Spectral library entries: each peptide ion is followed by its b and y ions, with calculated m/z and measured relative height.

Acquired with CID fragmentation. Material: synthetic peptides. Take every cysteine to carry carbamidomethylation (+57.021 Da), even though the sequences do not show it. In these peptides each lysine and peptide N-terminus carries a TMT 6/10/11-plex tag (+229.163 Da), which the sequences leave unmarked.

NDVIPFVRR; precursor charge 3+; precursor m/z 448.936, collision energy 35
m/z: 175.119 Int.: 8 "y1"
m/z: 331.220 Int.: 1 "y2"
m/z: 337.708 Int.: 100 "y5++"
m/z: 344.213 Int.: 2 "b1"
m/z: 394.250 Int.: 4 "y6++"
m/z: 430.288 Int.: 4 "y3"
m/z: 443.785 Int.: 3 "y7++"
m/z: 459.240 Int.: 37 "b2"
m/z: 501.298 Int.: 2 "y8++"
m/z: 558.308 Int.: 46 "b3"
m/z: 577.357 Int.: 5 "y4"
m/z: 585.845 Int.: 18 "b8++"
m/z: 671.393 Int.: 26 "b4"
m/z: 674.410 Int.: 30 "y5"

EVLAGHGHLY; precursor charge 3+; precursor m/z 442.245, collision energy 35
m/z: 182.081 Int.: 15 "y1"
m/z: 295.165 Int.: 18 "y2"
m/z: 313.656 Int.: 11 "y5++"
m/z: 342.167 Int.: 14 "y6++"
m/z: 359.213 Int.: 3 "b1"
m/z: 377.685 Int.: 9 "y7++"
m/z: 418.745 Int.: 13 "b6++"
m/z: 432.224 Int.: 2 "y3"
m/z: 434.227 Int.: 2 "y8++"
m/z: 447.256 Int.: 4 "b7++"
m/z: 458.281 Int.: 18 "b2"
m/z: 483.761 Int.: 2 "y9++"
m/z: 489.246 Int.: 9 "y4"
m/z: 515.785 Int.: 100 "b8++"
m/z: 571.365 Int.: 23 "b3"
m/z: 572.327 Int.: 55 "b9++"
m/z: 626.305 Int.: 5 "y5"
m/z: 642.402 Int.: 8 "b4"
m/z: 683.326 Int.: 10 "y6"
m/z: 699.424 Int.: 11 "b5"
m/z: 754.363 Int.: 7 "y7"
m/z: 836.483 Int.: 2 "b6"
m/z: 893.504 Int.: 4 "b7"

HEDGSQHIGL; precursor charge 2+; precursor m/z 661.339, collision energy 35
m/z: 367.229 Int.: 2 "b1"
m/z: 439.266 Int.: 4 "y4"
m/z: 442.209 Int.: 2 "b6++"
m/z: 510.738 Int.: 100 "b7++"
m/z: 567.325 Int.: 56 "y5"
m/z: 595.791 Int.: 30 "b9++"
m/z: 611.299 Int.: 14 "b3"
m/z: 711.378 Int.: 7 "y7"
m/z: 755.352 Int.: 2 "b5"
m/z: 826.405 Int.: 2 "y8"
m/z: 883.411 Int.: 18 "b6"
m/z: 1020.470 Int.: 6 "b7"

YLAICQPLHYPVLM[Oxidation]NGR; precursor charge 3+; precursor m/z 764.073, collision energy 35
m/z: 393.234 Int.: 3 "b1"
m/z: 506.318 Int.: 6 "b2"
m/z: 551.777 Int.: 9 "y9++"
m/z: 577.355 Int.: 22 "b3"
m/z: 606.303 Int.: 3 "y5"
m/z: 656.845 Int.: 16 "y11++"
m/z: 663.366 Int.: 100 "b9++"
m/z: 690.439 Int.: 28 "b4"
m/z: 705.371 Int.: 3 "y6"
m/z: 720.874 Int.: 3 "y12++"
m/z: 744.897 Int.: 66 "b10++"
m/z: 793.424 Int.: 3 "b11++"
m/z: 802.424 Int.: 81 "y7"
m/z: 842.958 Int.: 9 "b12++"
m/z: 850.469 Int.: 12 "b5"
m/z: 892.950 Int.: 3 "y15++"
m/z: 899.500 Int.: 6 "b13++"
m/z: 949.492 Int.: 6 "y16++"
m/z: 965.487 Int.: 34 "y8"
m/z: 978.528 Int.: 44 "b6"
m/z: 1058.550 Int.: 3 "b16++"
m/z: 1102.546 Int.: 12 "y9"
m/z: 1188.665 Int.: 38 "b8"
m/z: 1312.683 Int.: 6 "y11"

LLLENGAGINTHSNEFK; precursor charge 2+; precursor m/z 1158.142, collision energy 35
m/z: 343.254 Int.: 20 "b1"
m/z: 376.276 Int.: 15 "y1"
m/z: 456.338 Int.: 54 "b2"
m/z: 523.344 Int.: 48 "y2"
m/z: 569.422 Int.: 55 "b3"
m/z: 652.387 Int.: 19 "y3"
m/z: 688.362 Int.: 2 "y10++"
m/z: 698.465 Int.: 74 "b4"
m/z: 723.881 Int.: 4 "y11++"
m/z: 731.914 Int.: 5 "b12++"
m/z: 752.391 Int.: 1 "y12++"
m/z: 766.430 Int.: 31 "y4"
m/z: 809.413 Int.: 6 "y13++"
m/z: 812.508 Int.: 59 "b5"
m/z: 832.452 Int.: 3 "b14++"
m/z: 853.462 Int.: 89 "y5"
m/z: 869.529 Int.: 42 "b6"
m/z: 873.934 Int.: 3 "y14++"
m/z: 896.973 Int.: 12 "b15++"
m/z: 930.476 Int.: 8 "y15++"
m/z: 940.567 Int.: 68 "b7"
m/z: 970.507 Int.: 8 "b16++"
m/z: 987.018 Int.: 24 "y16++"
m/z: 990.521 Int.: 54 "y6"
m/z: 997.588 Int.: 54 "b8"
m/z: 1091.568 Int.: 48 "y7"
m/z: 1110.672 Int.: 100 "b9"
m/z: 1205.611 Int.: 93 "y8"
m/z: 1224.715 Int.: 36 "b10"
m/z: 1318.695 Int.: 15 "y9"
m/z: 1325.763 Int.: 12 "b11"
m/z: 1375.717 Int.: 74 "y10"
m/z: 1446.754 Int.: 26 "y11"
m/z: 1462.822 Int.: 30 "b12"
m/z: 1503.775 Int.: 54 "y12"
m/z: 1549.854 Int.: 11 "b13"
m/z: 1617.818 Int.: 47 "y13"
m/z: 1663.896 Int.: 8 "b14"
m/z: 1746.861 Int.: 28 "y14"
m/z: 1792.939 Int.: 17 "b15"
m/z: 1859.945 Int.: 20 "y15"
m/z: 1940.007 Int.: 21 "b16"
m/z: 1973.029 Int.: 11 "y16"

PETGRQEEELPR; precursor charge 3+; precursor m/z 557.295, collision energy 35
m/z: 175.119 Int.: 6 "y1"
m/z: 272.172 Int.: 9 "y2"
m/z: 385.256 Int.: 38 "y3"
m/z: 386.695 Int.: 9 "y6++"
m/z: 449.751 Int.: 4 "b6++"
m/z: 450.725 Int.: 3 "y7++"
m/z: 456.266 Int.: 24 "b2"
m/z: 514.298 Int.: 39 "y4"
m/z: 528.775 Int.: 7 "y8++"
m/z: 578.793 Int.: 25 "b8++"
m/z: 607.810 Int.: 43 "y10++"
m/z: 614.335 Int.: 9 "b4"
m/z: 643.341 Int.: 100 "y5"
m/z: 672.331 Int.: 4 "y11++"
m/z: 699.857 Int.: 43 "b10++"
m/z: 748.383 Int.: 31 "b11++"
m/z: 770.436 Int.: 2 "b5"
m/z: 772.384 Int.: 10 "y6"
m/z: 900.442 Int.: 7 "y7"

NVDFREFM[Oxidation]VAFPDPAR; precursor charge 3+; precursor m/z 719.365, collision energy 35
m/z: 343.209 Int.: 41 "y3"
m/z: 344.213 Int.: 8 "b1"
m/z: 555.289 Int.: 2 "y5"
m/z: 558.308 Int.: 29 "b3"
m/z: 692.350 Int.: 4 "b9++"
m/z: 702.357 Int.: 2 "y6"
m/z: 705.377 Int.: 4 "b4"
m/z: 727.869 Int.: 3 "b10++"
m/z: 799.893 Int.: 39 "y13++"
m/z: 801.403 Int.: 18 "b11++"
m/z: 907.443 Int.: 100 "b13++"
m/z: 991.488 Int.: 4 "b15++"

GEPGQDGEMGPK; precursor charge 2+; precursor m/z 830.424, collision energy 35
m/z: 287.192 Int.: 7 "b1"
m/z: 376.276 Int.: 10 "y1"
m/z: 416.234 Int.: 54 "b2"
m/z: 473.328 Int.: 23 "y2"
m/z: 513.287 Int.: 5 "b3"
m/z: 530.350 Int.: 27 "y3"
m/z: 570.308 Int.: 4 "b4"
m/z: 574.284 Int.: 1 "y9++"
m/z: 622.811 Int.: 11 "y10++"
m/z: 661.390 Int.: 40 "y4"
m/z: 687.332 Int.: 1 "y11++"
m/z: 698.367 Int.: 14 "b5"
m/z: 790.433 Int.: 5 "y5"
m/z: 813.394 Int.: 98 "b6"
m/z: 847.455 Int.: 100 "y6"
m/z: 870.415 Int.: 3 "b7"
m/z: 962.481 Int.: 14 "y7"
m/z: 999.458 Int.: 25 "b8"
m/z: 1090.540 Int.: 3 "y8"
m/z: 1130.499 Int.: 18 "b9"
m/z: 1147.562 Int.: 4 "y9"
m/z: 1187.520 Int.: 16 "b10"
m/z: 1244.614 Int.: 73 "y10"
m/z: 1284.573 Int.: 2 "b11"
m/z: 1373.657 Int.: 1 "y11"

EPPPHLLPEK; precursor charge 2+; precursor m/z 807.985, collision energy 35
m/z: 359.213 Int.: 13 "b1"
m/z: 376.276 Int.: 5 "y1"
m/z: 456.266 Int.: 2 "b2"
m/z: 483.303 Int.: 2 "y6++"
m/z: 531.829 Int.: 6 "y7++"
m/z: 580.355 Int.: 15 "y8++"
m/z: 602.371 Int.: 33 "y3"
m/z: 620.350 Int.: 2 "b9++"
m/z: 628.882 Int.: 100 "y9++"
m/z: 715.455 Int.: 11 "y4"
m/z: 787.430 Int.: 3 "b5"
m/z: 828.539 Int.: 5 "y5"
m/z: 900.514 Int.: 5 "b6"
m/z: 965.598 Int.: 2 "y6"
m/z: 1013.598 Int.: 12 "b7"
m/z: 1062.651 Int.: 7 "y7"
m/z: 1159.704 Int.: 3 "y8"
m/z: 1239.693 Int.: 2 "b9"
m/z: 1256.756 Int.: 24 "y9"

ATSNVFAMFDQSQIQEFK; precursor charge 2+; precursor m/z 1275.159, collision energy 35
m/z: 376.276 Int.: 14 "y1"
m/z: 402.255 Int.: 4 "b2"
m/z: 489.287 Int.: 6 "b3"
m/z: 523.344 Int.: 24 "y2"
m/z: 603.330 Int.: 34 "b4"
m/z: 652.387 Int.: 23 "y3"
m/z: 676.356 Int.: 1 "y9++"
m/z: 702.398 Int.: 54 "b5"
m/z: 749.891 Int.: 2 "y10++"
m/z: 780.445 Int.: 37 "y4"
m/z: 815.411 Int.: 3 "y11++"
m/z: 849.467 Int.: 67 "b6"
m/z: 850.929 Int.: 2 "y12++"
m/z: 893.529 Int.: 25 "y5"
m/z: 920.504 Int.: 73 "b7"
m/z: 924.464 Int.: 1 "y13++"
m/z: 1021.588 Int.: 14 "y6"
m/z: 1051.544 Int.: 55 "b8"
m/z: 1108.620 Int.: 45 "y7"
m/z: 1198.613 Int.: 27 "b9"
m/z: 1236.679 Int.: 79 "y8"
m/z: 1313.640 Int.: 100 "b10"
m/z: 1351.706 Int.: 37 "y9"
m/z: 1441.698 Int.: 20 "b11"
m/z: 1498.774 Int.: 48 "y10"
m/z: 1528.730 Int.: 6 "b12"
m/z: 1629.814 Int.: 42 "y11"
m/z: 1656.789 Int.: 12 "b13"
m/z: 1700.852 Int.: 44 "y12"
m/z: 1769.873 Int.: 12 "b14"
m/z: 1847.920 Int.: 37 "y13"
m/z: 1897.932 Int.: 9 "b15"
m/z: 1946.988 Int.: 5 "y14"